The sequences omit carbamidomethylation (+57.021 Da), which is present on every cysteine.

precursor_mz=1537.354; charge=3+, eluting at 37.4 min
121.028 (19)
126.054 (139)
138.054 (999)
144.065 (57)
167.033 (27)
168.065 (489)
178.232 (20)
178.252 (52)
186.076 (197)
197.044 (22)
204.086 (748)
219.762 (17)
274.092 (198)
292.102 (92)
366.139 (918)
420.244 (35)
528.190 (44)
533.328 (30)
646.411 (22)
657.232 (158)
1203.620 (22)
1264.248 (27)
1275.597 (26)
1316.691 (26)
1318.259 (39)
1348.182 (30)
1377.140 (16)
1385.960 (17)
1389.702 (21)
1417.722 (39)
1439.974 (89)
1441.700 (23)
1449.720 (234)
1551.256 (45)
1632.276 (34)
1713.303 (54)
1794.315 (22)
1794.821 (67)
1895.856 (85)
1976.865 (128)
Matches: unassigned
Neutral mass: 4609.040 Da

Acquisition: Sample conditions: organism: Homo sapiens; material: blood plasma, purified IgG; clinical group: benign prostatic hyperplasia; extract: HILIC N-glycopeptide enrichment. For digestion, trypsin was used. These are HCD spectra acquired on Orbitrap Fusion Lumos.